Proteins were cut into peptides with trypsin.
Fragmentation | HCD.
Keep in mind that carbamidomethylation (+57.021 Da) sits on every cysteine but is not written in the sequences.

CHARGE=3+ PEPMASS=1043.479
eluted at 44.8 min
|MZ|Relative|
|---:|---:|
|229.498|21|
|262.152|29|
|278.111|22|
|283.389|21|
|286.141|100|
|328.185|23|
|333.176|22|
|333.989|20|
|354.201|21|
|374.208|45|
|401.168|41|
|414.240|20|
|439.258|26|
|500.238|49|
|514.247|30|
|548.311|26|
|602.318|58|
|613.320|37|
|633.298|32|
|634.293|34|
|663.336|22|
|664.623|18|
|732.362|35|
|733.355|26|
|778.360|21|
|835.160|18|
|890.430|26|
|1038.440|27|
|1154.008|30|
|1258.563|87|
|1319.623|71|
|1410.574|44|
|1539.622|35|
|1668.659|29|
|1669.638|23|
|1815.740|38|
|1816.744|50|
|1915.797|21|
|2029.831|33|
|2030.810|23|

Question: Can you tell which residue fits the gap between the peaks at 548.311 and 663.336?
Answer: The difference is 115.025, which corresponds to aspartate (D), residue mass 115.027.

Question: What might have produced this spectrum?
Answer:
  GDLVDIPLYLDVFEENEEMEDDSKGEK - confident, 98%

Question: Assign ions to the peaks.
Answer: 286.14 is b3 | 328.19 is internal DLV | 333.18 is y3 | 374.21 is internal PLY | 439.26 is internal DIPL | 500.24 is b5 | 548.31 is y5 | 602.32 is internal PLYLD | 613.32 is b6 | 663.34 is y6 | 778.36 is y7 | 1038.44 is y9 | 1258.56 is y21++ | 1410.57 is y12 | 1539.62 is y13 | 1668.66 is y14 | 1815.74 is y15 | 1816.74 is y15 iso1 | 2029.83 is y17

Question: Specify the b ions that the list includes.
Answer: b3, b5 and b6.

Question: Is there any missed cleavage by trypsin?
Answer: No cut occurred after K24, so the count is 1.